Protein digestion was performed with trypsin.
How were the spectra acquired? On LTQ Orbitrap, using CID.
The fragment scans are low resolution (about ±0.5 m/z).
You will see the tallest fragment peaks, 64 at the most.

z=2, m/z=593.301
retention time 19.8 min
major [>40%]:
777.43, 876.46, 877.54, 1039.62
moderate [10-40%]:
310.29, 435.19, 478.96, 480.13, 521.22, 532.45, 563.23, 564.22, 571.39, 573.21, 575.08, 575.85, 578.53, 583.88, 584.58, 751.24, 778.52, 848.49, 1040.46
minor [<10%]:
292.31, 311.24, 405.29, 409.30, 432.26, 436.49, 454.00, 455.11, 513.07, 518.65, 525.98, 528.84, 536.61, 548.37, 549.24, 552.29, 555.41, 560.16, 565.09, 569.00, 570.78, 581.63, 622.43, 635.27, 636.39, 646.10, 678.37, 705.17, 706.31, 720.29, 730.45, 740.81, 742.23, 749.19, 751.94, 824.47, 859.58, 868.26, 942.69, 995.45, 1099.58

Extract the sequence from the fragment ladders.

The precursor ion (m/z 593.301, charge 2+) has a neutral mass of 1184.587 Da.

y series, C-terminal end first, starting from the mass of water plus a proton (19.018):
y2 310.29: +291.27 = a gap that fits C(+57.02) + M, or K/Q + Y (order open)
y3 409.30: +99.01 = V
y4 480.13: +70.83 = A
y6 622.43: +142.30 = a gap consistent with A + A
y7 751.24: +128.81 = E
End of the y ladder to MH+: 434.35 = a gap, not read here

b ions read from the N-terminal end; the starting point is a proton (1.007):
b(n) 435.19: +434.18 = a gap, not read here
b(n) 635.27: +200.08 = a gap that fits A + E, or L/I + S, or T + V (order open)
b(n) 706.31: +71.04 = A
b(n) 777.43: +71.12 = A
b(n) 876.46: +99.03 = V
b(n) 1039.62: +163.16 = Y
From the final b ion to the whole peptide (MH+ minus water): 127.96 = K/Q

b 635.27 plus y 622.43 differs from the neutral mass plus two protons by 71.10 = A

Result: <434.18>EAAAVY(K/Q), incomplete where a mass is shown.

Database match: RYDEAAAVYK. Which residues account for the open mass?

RYD accounts for the 434.18 gap (calc. 434.191).
The whole peptide comes to 1184.583 Da, against 1184.587 measured.

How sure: 99%
Peak labels: [(876.46, "b8"), (877.54, "b8 13C"), (777.43, "b7"), (1039.62, "b9"), (1040.46, "b9 13C"), (310.29, "y2"), (751.24, "y7"), (848.49, "y8-H2O or a8"), (584.58, "p-H2O^2+"), (480.13, "y4"), (435.19, "b3"), (778.52, "b7 13C"), (706.31, "b6"), (409.30, "y3"), (635.27, "b5"), (622.43, "y6"), (678.37, "a6")]